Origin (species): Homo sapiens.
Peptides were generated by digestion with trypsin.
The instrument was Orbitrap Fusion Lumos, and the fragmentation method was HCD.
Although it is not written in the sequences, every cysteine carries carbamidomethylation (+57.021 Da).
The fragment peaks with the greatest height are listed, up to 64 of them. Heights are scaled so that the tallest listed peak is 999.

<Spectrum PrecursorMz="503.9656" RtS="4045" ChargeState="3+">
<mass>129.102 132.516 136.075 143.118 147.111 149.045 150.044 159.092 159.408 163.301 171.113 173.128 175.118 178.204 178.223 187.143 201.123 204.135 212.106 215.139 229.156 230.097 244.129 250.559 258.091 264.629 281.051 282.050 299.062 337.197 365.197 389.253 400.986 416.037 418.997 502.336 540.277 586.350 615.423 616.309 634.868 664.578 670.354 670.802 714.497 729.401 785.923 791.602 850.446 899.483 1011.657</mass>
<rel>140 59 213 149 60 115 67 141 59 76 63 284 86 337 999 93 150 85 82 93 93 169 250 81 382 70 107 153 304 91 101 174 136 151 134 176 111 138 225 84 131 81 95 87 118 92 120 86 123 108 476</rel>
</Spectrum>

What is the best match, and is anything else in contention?
* AGIPCPTVVLLK(gg)K, 95%

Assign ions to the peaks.
| m/z | ion |
|---|---|
| 129.102 | y1-H2O |
| 147.111 | y1 |
| 389.253 | y2 |
| 502.336 | y3 |
| 586.350 | y9²⁺ |
| 615.423 | y4 |
| 634.868 | y10²⁺ |
| 714.497 | y5 |
| 1011.657 | y8 |

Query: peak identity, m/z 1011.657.
The signal at m/z 1011.657 is annotated y8: the last 8 residues (PTVVLLKK), charge 1+.

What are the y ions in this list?
y1, y2, y3, y4, y5, y8, y9 and y10.

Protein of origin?
Serine/threonine-protein kinase RIO3 (RIOK3, O14730), residues 342 to 354.

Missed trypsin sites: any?
Missed sites: 0.